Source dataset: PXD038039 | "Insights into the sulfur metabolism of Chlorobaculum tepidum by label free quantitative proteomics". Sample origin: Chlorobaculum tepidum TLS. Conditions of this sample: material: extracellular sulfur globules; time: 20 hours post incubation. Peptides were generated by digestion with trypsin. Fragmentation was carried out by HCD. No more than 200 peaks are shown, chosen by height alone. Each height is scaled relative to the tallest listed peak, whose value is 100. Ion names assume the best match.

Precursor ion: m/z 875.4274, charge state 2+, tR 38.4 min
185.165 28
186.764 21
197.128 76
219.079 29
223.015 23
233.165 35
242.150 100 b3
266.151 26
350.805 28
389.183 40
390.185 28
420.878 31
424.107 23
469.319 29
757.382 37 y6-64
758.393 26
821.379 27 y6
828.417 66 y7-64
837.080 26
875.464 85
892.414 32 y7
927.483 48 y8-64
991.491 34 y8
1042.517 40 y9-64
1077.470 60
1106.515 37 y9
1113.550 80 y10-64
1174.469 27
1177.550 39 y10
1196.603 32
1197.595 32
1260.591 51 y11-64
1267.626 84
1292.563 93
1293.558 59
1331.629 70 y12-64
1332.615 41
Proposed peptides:
#1 AAVIAM[+15.9949]ADVAEEIM[+15.9949]QR (probable)
Matched intensity: 40% | Bond coverage: 6 of 15 | Species: Chlorobaculum tepidum